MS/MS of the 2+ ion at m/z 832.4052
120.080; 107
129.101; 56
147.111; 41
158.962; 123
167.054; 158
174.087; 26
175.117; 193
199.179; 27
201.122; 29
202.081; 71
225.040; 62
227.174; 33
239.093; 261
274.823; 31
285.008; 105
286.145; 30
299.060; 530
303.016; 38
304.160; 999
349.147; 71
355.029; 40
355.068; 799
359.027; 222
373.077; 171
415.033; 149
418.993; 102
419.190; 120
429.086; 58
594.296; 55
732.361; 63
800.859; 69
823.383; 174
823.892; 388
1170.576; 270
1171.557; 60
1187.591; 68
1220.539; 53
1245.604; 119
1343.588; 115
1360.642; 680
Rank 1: NSFQPISSLRDDER
Assignment confidence: good, 90%
Theoretical neutral mass: 1662.7962 Da | Cleavages seen: 6 of 13 | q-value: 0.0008 | Protein's organism: Homo sapiens | Residues the ladder does not order: N1-S2, P5-D11
Peak annotations: 304.160 (y(2)), 1360.642 (b(12)), 823.892 (prec-NH3^2), 1170.576 (y(10)-NH3), 175.117 (y(1)), 823.383 (prec-H2O^2), 419.190 (y(3)), 1245.604 (b(11)), 1343.588 (b(12)-NH3), 120.080 (imm F), 202.081 (b(2)), 349.147 (b(3)), 1187.591 (y(10)), 594.296 (y(10)^2), 286.145 (y(2)-H2O), 201.122 (int. IS), 174.087 (a(2))

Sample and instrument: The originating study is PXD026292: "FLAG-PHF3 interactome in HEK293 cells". The sample derives from Homo sapiens. Cleavage enzyme: trypsin. Spectra were recorded on Q Exactive using HCD fragmentation.